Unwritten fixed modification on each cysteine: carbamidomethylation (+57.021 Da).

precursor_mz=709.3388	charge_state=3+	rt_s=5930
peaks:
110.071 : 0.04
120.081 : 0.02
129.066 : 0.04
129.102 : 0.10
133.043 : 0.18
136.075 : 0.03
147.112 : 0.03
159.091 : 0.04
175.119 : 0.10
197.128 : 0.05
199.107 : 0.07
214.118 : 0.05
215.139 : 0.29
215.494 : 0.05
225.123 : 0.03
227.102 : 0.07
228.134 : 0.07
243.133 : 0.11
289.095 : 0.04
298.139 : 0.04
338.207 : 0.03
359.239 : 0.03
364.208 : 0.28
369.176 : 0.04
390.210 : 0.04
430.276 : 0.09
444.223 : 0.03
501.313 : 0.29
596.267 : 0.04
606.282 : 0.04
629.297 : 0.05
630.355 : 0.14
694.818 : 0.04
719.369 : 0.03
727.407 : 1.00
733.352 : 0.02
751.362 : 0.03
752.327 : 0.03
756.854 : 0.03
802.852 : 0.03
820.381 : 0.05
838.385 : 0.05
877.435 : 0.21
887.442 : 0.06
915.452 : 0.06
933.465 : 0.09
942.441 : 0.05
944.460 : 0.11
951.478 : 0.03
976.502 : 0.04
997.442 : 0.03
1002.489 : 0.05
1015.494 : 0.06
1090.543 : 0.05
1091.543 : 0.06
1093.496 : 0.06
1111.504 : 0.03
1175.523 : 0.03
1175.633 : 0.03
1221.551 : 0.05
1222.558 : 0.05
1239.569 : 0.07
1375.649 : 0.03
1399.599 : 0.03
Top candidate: EILEEHSLCAGCPEAAALR
Confidence in the match: medium
Other possibilities: ELLEEHSLCAGCPEAAALR, very low
Precursor neutral mass: 2124.995 Da
Ion assignments (top candidate):
y(7)	727.407
a(2)	215.139
y(5)	501.313
y(7)²⁺	364.208
C(cam) immonium	133.043
y(6)	630.355
b(2)	243.133
y(9)	944.460
y(1)	175.119
b(8)-H2O	933.465
y(4)	430.276
int. PE	227.102
int. PE-CO	199.107
b(11)	1239.569
y(10)	1015.494
y(8)	887.442
b(9)-H2O	1093.496
b(7)-H2O	820.381
b(11)-H2O isotope	1222.558
b(11)-H2O	1221.551
b(7)	838.385
y(17)²⁺	942.441
int. AAA	214.118
H immonium	110.071
int. CAG	289.095
int. AG	129.066
int. PEAA	369.176
int. PEA	298.139
y(3)	359.239
b(9)	1111.504
b(3)-H2O	338.207
b(8)	951.478
y(8)²⁺	444.223
b(2)-H2O	225.123
y(11)	1175.523
y(13)	1375.649
b(12)	1399.599
y(14)²⁺	756.854
b(6)	751.362
b(6)-H2O	733.352

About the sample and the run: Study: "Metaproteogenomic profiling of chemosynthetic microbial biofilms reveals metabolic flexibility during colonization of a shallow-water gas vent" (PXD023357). Digest: trypsin.